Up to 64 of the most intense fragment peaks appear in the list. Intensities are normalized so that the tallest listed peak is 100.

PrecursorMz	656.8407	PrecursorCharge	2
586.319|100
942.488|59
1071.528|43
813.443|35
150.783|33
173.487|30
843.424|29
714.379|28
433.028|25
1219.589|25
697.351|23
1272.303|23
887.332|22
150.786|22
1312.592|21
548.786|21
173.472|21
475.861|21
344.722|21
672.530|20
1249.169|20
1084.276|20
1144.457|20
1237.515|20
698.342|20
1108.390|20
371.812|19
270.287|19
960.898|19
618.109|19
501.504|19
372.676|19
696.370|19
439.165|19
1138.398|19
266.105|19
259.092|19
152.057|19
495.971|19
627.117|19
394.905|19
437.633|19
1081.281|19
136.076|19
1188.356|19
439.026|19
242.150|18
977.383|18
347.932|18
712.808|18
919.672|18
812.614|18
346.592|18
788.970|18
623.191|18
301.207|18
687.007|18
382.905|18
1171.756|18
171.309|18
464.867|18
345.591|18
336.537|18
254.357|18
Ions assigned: 586.32 y5, 714.38 y6 +Q, 813.44 y7 +V, 942.49 y8 +E, 1071.53 y9 +E, 242.15 b3 +AAV, 696.37 y6-H2O, 697.35 y6-NH3
Interpretation: AAVEEVQPENVK
P(correct): 90%
Modified residues: none
Chemical formula: C56H93N15O21
Theoretical neutral mass: 1311.6670 Da
Cleavages seen: 5 of 11
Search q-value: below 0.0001
Protein match: oligopeptidase A (CHLRE_13g572900v5, A0A2K3CZT0)
Residues: 169-180
Taxon: Chlamydomonas reinhardtii
Neutral mass: 1311.667 Da

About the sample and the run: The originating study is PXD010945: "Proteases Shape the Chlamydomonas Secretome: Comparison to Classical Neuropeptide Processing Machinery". The biological source of the sample is Chlamydomonas reinhardtii. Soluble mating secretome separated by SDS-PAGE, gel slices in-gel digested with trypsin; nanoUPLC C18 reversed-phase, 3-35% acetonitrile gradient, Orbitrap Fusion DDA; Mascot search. The sample: material: soluble secretome of mating gametes; extract: SDS-PAGE gel slice, tryptic digest. Enzyme used for proteolysis: trypsin. Mass spectrometer: Orbitrap Fusion.